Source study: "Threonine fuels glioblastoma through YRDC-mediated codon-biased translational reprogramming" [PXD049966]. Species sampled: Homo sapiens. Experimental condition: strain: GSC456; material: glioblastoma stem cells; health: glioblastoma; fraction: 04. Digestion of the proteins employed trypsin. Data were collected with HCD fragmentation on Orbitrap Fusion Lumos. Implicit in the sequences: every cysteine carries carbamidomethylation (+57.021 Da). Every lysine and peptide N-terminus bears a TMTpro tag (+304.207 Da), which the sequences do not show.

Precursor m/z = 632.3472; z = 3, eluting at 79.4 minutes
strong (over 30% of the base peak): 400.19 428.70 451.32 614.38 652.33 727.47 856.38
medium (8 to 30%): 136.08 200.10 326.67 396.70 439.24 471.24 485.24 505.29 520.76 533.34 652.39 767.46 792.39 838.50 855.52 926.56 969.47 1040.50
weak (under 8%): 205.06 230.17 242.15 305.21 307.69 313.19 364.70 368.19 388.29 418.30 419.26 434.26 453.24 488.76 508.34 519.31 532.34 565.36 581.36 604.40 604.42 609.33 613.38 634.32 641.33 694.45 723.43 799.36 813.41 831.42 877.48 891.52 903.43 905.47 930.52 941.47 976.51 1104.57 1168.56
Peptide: EAM[Oxidation]M[Oxidation]GLAQLYK
Confidence: 75%
Alternative assignments: EAM[Oxidation]M[Oxidation]GLAQIYK (25%)
Mass alone cannot separate the I and L versions.
Precursor neutral mass: 1894.020 Da
Fragment annotation, assuming the first: 451.32 (y1+); 614.38 (y2+); 307.69 (y2++); 727.47 (y3+); 855.52 (y4+); 926.56 (y5+); 434.26 (b1+); 505.29 (b2+); 652.33 (b3+); 799.36 (b4+); 856.38 (b5+); 969.47 (b6+); 1040.50 (b7+); 1168.56 (b8+); 838.50 (y4-NH3+); 634.32 (b3-H2O+); 792.39 (b5-CH4SO+); 905.47 (b6-CH4SO+); 976.51 (b7-CH4SO+); 1104.57 (b8-CH4SO+); 941.47 (a6+); 200.10 (internal AQ); 205.06 (internal M[Oxidation]G); 242.15 (internal QL); 313.19 (internal LAQ); 136.08 (imm. Y); 305.21 (whole tag)